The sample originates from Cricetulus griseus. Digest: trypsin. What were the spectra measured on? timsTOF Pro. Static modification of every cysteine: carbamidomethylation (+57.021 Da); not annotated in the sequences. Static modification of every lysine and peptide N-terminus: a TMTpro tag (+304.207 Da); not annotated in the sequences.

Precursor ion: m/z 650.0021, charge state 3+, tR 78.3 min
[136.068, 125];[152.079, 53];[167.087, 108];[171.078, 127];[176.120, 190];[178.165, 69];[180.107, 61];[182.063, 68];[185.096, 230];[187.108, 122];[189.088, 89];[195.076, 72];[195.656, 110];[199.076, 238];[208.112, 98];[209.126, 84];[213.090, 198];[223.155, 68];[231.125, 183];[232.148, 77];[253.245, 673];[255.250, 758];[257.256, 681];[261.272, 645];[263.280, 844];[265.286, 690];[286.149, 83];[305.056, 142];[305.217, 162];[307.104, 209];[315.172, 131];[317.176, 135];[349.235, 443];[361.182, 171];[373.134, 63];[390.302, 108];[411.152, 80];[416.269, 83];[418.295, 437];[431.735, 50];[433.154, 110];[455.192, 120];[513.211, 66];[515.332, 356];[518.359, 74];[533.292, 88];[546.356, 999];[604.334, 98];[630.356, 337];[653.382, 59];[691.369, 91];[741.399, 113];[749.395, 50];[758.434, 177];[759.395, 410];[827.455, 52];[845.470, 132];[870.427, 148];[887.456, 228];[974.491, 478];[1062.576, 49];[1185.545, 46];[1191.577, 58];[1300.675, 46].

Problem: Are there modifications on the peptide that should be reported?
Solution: The answer is no.

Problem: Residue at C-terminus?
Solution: Arginine, R.

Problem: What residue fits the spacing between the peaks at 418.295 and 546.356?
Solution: The distance between the peaks is 128.061, which fits the residue mass of glutamine (Q), 128.059.

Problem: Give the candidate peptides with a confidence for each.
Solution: IQPDSESQEDVIQR
Estimated confidence: 0.99

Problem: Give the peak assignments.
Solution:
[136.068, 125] ?;[152.079, 53] ?;[167.087, 108] ?;[171.078, 127] ?;[176.120, 190] ?;[178.165, 69] ?;[180.107, 61] ?;[182.063, 68] ?;[185.096, 230] ?;[187.108, 122] ?;[189.088, 89] ?;[195.076, 72] ?;[195.656, 110] ?;[199.076, 238] ?;[208.112, 98] ?;[209.126, 84] ?;[213.090, 198] ?;[223.155, 68] ?;[231.125, 183] ?;[232.148, 77] ?;[253.245, 673] ?;[255.250, 758] ?;[257.256, 681] ?;[261.272, 645] ?;[263.280, 844] ?;[265.286, 690] ?;[286.149, 83] y2-NH3;[305.056, 142] ?;[305.217, 162] ?;[307.104, 209] ?;[315.172, 131] ?;[317.176, 135] ?;[349.235, 443] ?;[361.182, 171] ?;[373.134, 63] internal QED;[390.302, 108] a1;[411.152, 80] ?;[416.269, 83] y3;[418.295, 437] b1;[431.735, 50] ?;[433.154, 110] ?;[455.192, 120] ?;[513.211, 66] ?;[515.332, 356] y4;[518.359, 74] a2;[533.292, 88] ?;[546.356, 999] b2;[604.334, 98] ?;[630.356, 337] y5;[653.382, 59] ?;[691.369, 91] ?;[741.399, 113] b4-NH3;[749.395, 50] ?;[758.434, 177] b4;[759.395, 410] y6;[827.455, 52] b5-H2O;[845.470, 132] b5;[870.427, 148] y7-NH3;[887.456, 228] y7;[974.491, 478] y8;[1062.576, 49] ?;[1185.545, 46] ?;[1191.577, 58] ?;[1300.675, 46] ?.

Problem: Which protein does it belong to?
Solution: BH3-interacting domain death agonist (A0A8C2QKZ7), residues 67 to 80; number of other genes with the same peptide: 1.

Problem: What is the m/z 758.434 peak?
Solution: The m/z 758.434 peak is b4, meaning the first 4 residues (IQPD), charge 1+.

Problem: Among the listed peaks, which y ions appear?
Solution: y3, y4, y5, y6, y7 and y8.

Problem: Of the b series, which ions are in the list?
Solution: b1, b2, b4 and b5.